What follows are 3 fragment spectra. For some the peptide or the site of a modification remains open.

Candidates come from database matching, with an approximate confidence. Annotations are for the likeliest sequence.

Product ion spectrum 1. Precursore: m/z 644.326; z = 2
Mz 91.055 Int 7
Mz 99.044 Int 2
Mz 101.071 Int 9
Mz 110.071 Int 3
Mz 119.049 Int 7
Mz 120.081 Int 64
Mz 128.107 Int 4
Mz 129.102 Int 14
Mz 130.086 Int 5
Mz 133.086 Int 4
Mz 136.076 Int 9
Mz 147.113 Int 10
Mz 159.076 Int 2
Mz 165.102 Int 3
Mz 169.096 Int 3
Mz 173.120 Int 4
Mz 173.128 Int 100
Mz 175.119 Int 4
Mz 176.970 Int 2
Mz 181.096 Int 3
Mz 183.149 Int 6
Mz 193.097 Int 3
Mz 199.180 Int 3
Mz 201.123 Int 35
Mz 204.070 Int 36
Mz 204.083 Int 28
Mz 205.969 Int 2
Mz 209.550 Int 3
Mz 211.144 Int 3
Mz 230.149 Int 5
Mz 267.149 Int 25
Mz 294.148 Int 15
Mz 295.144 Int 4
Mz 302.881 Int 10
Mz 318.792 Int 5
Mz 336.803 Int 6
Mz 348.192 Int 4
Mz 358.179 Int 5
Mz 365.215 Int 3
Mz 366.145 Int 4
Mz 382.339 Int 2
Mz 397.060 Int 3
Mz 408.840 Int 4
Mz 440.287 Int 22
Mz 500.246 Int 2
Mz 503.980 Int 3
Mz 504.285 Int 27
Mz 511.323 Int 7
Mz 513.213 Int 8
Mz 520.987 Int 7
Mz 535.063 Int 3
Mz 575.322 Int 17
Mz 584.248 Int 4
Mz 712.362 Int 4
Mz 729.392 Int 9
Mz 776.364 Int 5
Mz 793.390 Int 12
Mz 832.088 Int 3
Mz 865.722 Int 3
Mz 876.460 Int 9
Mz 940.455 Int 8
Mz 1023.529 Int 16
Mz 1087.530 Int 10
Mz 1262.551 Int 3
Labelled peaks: 120.08 = imm(F), 129.10 = y1-H2O, 130.09 = y1-NH3, 147.11 = y1, 169.10 = AP internal, 173.13 = a2, 183.15 = PI-CO internal, 201.12 = b2, 211.14 = PI internal, 230.15 = y2-CH4SO, 267.15 = FF-CO internal, 294.15 = y2, 295.14 = FF internal, 348.19 = b3, 358.18 = PIM(ox) internal, 366.15 = FW(diox) internal, 440.29 = y4-CH4SO, 500.25 = W(diox)API internal, 504.29 = y4, 511.32 = y5-CH4SO, 513.21 = FFW(diox) internal, 575.32 = y5, 584.25 = FFW(diox)A internal, 729.39 = y6-CH4SO, 776.36 = y6-NH3, 793.39 = y6, 876.46 = y7-CH4SO, 940.46 = y7, 1023.53 = y8-CH4SO, 1087.53 = y8
Putative IDs:
1) TVFFW(diox)APIM(ox)K (prob. 0.90)

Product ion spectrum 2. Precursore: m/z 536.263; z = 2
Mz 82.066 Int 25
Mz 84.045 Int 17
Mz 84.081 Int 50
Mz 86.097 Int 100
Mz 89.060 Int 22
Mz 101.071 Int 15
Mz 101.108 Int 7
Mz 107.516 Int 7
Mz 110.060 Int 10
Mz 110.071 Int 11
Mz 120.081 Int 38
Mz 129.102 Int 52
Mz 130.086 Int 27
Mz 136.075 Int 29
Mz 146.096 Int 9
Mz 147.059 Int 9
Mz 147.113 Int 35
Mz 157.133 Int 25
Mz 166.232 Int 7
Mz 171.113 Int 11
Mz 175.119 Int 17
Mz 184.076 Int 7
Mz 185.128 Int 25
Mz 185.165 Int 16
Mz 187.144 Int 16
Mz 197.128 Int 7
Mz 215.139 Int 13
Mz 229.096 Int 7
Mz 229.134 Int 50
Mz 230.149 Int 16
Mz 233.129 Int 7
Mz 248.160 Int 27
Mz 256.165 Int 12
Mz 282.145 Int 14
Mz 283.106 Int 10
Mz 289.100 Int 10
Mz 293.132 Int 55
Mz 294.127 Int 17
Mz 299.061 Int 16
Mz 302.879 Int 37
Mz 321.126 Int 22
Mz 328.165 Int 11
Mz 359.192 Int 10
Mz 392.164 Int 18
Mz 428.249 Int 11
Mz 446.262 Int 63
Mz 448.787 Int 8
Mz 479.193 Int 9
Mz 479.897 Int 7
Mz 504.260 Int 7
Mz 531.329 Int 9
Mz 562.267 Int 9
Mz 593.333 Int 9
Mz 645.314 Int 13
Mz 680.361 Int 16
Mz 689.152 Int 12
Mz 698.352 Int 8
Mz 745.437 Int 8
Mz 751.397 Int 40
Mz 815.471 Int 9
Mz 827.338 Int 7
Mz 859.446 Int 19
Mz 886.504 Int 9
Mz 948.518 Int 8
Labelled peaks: 84.08 = imm(K-NH3), 101.11 = imm(K), 120.08 = imm(F), 129.10 = y1-H2O, 130.09 = y1-NH3, 147.11 = y1, 230.15 = y2-H2O, 248.16 = y2, 293.13 = a2, 321.13 = b2, 328.17 = b3-CH4SO, 392.16 = b3, 428.25 = y4-H2O, 446.26 = y4, 479.19 = b4, 504.26 = p-CH4SO 2+, 562.27 = b5-CH4SO, 593.33 = y5, 680.36 = y6, 751.40 = y7
Putative IDs:
1) (+26)-M(ox)FASFPTTK (prob. 0.85)

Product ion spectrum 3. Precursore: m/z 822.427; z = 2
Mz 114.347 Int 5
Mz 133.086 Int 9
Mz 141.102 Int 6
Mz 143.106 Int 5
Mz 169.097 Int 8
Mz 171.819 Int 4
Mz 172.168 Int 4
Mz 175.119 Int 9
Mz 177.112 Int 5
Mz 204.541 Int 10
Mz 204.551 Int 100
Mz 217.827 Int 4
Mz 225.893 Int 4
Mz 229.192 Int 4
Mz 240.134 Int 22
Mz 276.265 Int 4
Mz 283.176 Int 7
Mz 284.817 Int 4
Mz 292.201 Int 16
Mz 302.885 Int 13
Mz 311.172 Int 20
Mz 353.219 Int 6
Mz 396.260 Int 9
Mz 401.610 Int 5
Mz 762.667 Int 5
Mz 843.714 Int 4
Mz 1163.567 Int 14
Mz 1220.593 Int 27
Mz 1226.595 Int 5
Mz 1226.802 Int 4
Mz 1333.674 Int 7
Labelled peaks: 141.10 = a2, 169.10 = b2, 175.12 = y1, 240.13 = b3, 283.18 = a4, 311.17 = b4, 353.22 = PAAI internal, 1163.57 = y10, 1220.59 = y11, 1333.67 = y12
Putative IDs:
1) APAAIGPYSQAVQ(deam)VDR (prob. 0.40)
2) APAAIGPYSQ(deam)AVQVDR (prob. 0.40)

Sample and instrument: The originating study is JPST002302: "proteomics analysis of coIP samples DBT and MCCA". Taxonomy: Mus musculus. Heart lysates in RIPA buffer immunoprecipitated with anti-DBT, anti-MCCA or IgG on protein G beads; tryptic peptides analysed label-free by nanoLC C18 on Q Exactive HF, positive ESI, data-dependent acquisition. Recorded for this sample: genotype: wild type; treatment: IgG control pull-down. Digestion protease: trypsin. Tandem mass spectra were obtained by HCD.